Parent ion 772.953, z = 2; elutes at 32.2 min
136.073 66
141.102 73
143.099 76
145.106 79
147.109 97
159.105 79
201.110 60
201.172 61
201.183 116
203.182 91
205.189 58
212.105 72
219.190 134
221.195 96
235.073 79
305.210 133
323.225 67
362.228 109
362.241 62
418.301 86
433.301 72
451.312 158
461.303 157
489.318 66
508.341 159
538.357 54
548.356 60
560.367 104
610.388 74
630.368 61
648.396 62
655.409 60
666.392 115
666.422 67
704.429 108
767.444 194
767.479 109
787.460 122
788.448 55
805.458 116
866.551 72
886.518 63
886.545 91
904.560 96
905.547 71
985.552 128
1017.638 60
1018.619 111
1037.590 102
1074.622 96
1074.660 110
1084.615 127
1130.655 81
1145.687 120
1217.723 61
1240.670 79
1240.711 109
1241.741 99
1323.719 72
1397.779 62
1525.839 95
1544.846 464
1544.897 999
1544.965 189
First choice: [iTRAQ8plex]-GVVGSWFGK[iTRAQ8plex], probability 99%
Chemical formula: C59[13C]14H113N17[15N]2O17 | Calculated monoisotopic mass: 1543.8972 Da | Share of listed intensity explained: 18% | Cleavages seen: 7 of 8 | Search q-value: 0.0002 | Measured neutral mass: 1543.891 Da
Matched peaks:
362.228 b1
433.301 a2
451.312 y1
461.303 b2
508.341 y2
560.367 b3
655.409 y3
704.429 b5
985.552 y6
1037.590 b7
1084.615 y7

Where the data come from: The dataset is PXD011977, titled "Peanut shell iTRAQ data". The sample comes from Arachis hypogaea. Sample details: run type: fraction series; material: shell; extract: high-pH reversed-phase peptide fraction; itraq channels: mixed treatment conditions. Digest: trypsin. Note that the instrument was TripleTOF 5600.